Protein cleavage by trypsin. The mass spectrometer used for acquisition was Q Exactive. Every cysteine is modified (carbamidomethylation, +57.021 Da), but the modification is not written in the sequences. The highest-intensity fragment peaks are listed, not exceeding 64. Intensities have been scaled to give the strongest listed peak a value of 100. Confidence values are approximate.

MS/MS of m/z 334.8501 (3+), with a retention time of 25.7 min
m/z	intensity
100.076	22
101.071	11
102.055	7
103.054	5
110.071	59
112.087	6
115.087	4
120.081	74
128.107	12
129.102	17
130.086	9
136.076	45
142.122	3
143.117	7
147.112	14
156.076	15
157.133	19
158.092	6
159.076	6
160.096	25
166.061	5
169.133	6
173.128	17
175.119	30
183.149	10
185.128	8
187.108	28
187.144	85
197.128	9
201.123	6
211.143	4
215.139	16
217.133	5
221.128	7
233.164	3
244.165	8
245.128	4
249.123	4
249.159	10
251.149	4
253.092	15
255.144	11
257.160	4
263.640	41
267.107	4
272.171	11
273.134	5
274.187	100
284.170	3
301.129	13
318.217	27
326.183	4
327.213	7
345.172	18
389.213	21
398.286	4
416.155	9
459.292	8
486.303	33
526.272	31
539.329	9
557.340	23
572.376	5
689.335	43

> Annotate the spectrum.
175.119  y1
274.187  y2
389.213  y3
526.272  y4
263.640  y4(2+)
689.335  y5
345.172  y5(2+)
201.123  b2
158.092  y1-NH3
257.160  y2-NH3
173.128  a2
416.155  internal YHD
110.071  imm. H
112.087  imm. R-NH3
136.076  imm. Y

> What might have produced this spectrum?
VTLYHDVR (confidence 0.99)

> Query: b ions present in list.
b2.